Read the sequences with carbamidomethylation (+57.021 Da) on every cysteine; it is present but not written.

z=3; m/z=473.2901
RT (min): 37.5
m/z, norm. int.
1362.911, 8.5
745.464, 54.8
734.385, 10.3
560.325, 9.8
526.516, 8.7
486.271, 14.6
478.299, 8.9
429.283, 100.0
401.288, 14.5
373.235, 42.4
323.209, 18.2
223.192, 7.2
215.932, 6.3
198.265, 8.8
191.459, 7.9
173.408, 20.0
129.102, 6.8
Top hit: FKVQGIPAVFAIK, probability 0.85; or something else, probability 0.15
Molecular formula: C70H112N16O15
Precursor error: -0.6 ppm
Cleavages seen: 3 of 12
Protein match: Thioredoxin (trxA1, A0A0D8FWZ9)
Protein positions: 70-82
Organism: Ferrimicrobium acidiphilum
Precursor neutral mass: 1416.848 Da
Termini: one end was not made by the enzyme
Peak identities:
ion	m/z
y(4)	478.299
y(7)	745.464
y(7)++	373.235
b(5)	560.325
y(1)-H2O	129.102
b(4)-NH3	486.271

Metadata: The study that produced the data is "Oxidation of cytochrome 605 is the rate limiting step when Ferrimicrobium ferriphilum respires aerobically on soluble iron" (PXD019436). The sample is from Ferrimicrobium acidiphilum DSM 19497. Experimental condition: strain: DSM 19497; material: cells. Proteins were digested with trypsin. Acquisition: HCD on Orbitrap Fusion.